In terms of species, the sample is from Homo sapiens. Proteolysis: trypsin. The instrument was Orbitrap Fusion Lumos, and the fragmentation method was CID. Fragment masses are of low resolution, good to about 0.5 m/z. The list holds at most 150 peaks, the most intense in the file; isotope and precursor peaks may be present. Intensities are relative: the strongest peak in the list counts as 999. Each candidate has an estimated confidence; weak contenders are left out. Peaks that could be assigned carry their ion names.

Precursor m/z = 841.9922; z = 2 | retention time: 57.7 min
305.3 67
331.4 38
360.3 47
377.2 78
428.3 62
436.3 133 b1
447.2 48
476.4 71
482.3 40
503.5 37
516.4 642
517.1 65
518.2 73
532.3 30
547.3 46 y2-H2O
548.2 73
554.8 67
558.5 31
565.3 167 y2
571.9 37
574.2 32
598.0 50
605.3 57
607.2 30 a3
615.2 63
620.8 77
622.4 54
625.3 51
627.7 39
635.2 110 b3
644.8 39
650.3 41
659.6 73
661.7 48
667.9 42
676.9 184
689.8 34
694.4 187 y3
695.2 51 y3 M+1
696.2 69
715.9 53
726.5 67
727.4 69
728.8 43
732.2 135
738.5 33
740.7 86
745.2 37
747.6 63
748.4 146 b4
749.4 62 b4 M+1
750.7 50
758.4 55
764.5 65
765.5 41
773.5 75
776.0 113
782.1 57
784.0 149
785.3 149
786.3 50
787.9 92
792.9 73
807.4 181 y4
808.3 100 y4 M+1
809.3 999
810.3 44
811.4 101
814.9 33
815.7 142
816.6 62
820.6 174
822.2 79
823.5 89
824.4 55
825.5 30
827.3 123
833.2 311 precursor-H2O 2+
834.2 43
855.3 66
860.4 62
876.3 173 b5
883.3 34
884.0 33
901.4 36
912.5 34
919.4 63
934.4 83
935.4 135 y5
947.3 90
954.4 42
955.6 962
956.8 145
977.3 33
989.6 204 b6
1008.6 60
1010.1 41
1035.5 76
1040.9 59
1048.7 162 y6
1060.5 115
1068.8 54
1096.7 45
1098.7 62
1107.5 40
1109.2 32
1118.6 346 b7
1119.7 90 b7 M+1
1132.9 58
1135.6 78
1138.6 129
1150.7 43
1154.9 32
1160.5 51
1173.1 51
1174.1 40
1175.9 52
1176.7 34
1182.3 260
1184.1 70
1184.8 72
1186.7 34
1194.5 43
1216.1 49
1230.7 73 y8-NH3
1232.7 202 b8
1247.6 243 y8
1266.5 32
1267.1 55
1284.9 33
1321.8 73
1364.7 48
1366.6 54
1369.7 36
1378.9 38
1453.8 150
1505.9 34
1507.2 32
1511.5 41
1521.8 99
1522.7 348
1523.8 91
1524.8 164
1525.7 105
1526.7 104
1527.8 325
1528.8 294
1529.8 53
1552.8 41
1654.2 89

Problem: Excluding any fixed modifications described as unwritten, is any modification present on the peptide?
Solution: The answer is yes: a TMTpro tag on the N-terminus and a TMTpro tag on K9.

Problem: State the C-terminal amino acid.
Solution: That is lysine (K).

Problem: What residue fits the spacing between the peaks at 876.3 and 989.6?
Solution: The difference is 113.3, which corresponds to leucine or isoleucine (L/I), residue mass 113.1.

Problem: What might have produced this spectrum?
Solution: [TMTpro]-MAQLQLENK[TMTpro] [almost certain, 99%]

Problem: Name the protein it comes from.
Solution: Girdin (CCDC88A, Q3V6T2), residues 720 to 728.

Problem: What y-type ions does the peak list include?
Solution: y2, y3, y4, y5, y6 and y8.